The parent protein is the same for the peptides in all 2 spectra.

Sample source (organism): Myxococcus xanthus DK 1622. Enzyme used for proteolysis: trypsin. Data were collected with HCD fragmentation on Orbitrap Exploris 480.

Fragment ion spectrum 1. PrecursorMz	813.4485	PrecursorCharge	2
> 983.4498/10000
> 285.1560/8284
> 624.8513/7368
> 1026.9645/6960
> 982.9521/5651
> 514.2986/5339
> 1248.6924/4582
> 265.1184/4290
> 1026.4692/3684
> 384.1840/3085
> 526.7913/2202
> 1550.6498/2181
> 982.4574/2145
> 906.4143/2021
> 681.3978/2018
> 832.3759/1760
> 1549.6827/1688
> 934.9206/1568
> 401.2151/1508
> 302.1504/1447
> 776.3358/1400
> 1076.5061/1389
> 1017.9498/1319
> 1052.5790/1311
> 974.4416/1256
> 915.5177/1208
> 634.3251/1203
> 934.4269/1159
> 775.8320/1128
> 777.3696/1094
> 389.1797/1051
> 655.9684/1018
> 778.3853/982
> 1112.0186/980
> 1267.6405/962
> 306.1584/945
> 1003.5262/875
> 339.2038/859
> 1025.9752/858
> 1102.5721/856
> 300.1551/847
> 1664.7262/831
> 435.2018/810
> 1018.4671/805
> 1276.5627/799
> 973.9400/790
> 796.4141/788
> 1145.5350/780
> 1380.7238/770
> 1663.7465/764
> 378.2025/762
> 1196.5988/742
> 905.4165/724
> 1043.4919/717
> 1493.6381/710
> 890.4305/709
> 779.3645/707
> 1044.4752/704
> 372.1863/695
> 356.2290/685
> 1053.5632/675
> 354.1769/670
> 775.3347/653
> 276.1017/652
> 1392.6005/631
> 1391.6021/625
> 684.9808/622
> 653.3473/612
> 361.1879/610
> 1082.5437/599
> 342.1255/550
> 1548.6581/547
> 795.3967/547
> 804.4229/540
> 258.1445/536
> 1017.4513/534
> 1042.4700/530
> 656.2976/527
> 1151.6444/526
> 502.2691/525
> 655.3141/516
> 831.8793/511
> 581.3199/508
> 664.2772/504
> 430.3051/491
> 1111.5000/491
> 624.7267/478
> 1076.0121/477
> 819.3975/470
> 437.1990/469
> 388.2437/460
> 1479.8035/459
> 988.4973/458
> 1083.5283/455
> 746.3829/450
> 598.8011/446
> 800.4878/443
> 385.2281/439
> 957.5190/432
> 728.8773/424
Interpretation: TYLPVHDQLEALVK (confidence 99%)
Marked peaks:
ion	m/z
b2	265.12
b3	378.20
y4	430.31
y9^2	526.79
b10^2	598.80
y11^2	624.85
b11^2	634.33
y12^2	681.40
y7	800.49
y8	915.52
y9	1052.58
y10	1151.64
b10	1196.60
y11	1248.69
b11	1267.64
b12	1380.72
b13	1479.80

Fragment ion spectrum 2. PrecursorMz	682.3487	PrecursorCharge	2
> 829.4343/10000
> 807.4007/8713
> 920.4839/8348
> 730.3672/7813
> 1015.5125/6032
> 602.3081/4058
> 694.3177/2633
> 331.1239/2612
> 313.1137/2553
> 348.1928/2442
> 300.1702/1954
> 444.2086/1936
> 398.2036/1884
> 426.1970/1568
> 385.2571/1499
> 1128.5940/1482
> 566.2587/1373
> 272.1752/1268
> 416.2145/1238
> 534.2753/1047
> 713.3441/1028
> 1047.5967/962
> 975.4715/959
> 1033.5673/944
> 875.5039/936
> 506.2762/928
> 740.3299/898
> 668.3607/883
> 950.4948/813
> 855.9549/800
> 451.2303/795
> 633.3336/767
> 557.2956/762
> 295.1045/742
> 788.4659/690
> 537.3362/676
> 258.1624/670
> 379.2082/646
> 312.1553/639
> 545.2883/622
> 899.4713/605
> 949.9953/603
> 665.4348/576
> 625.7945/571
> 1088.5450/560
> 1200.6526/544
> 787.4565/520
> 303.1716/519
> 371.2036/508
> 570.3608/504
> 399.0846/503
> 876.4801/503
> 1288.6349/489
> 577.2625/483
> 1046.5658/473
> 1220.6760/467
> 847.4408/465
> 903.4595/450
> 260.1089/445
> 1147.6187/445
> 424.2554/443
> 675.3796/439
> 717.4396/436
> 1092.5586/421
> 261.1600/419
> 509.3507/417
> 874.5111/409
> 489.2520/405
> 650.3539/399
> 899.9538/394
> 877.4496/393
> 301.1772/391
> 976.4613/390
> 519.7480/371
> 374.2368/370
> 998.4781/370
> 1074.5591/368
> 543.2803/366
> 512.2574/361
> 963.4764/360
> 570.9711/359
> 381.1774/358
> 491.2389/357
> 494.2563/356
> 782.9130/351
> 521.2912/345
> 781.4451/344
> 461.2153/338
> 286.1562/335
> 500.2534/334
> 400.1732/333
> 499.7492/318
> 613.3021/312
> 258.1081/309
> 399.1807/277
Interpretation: ESNIILQDFER (confidence 99%)
Marked peaks:
ion	m/z
b3-H2O	313.11
b3	331.12
a4	416.21
b4-H2O	426.20
b4	444.21
y3	451.23
b5	557.30
y4	566.26
y5	694.32
y6	807.40
y7-NH3	903.46
y7	920.48
y8	1033.57
y9	1147.62

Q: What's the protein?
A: Tetratricopeptide repeat protein (MXAN_2541, Q1D9B3).

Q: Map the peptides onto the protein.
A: ESNIILQDFER (452-462), TYLPVHDQLEALVK (463-476).

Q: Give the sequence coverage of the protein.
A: Together they cover 25 out of 673 residues (4%).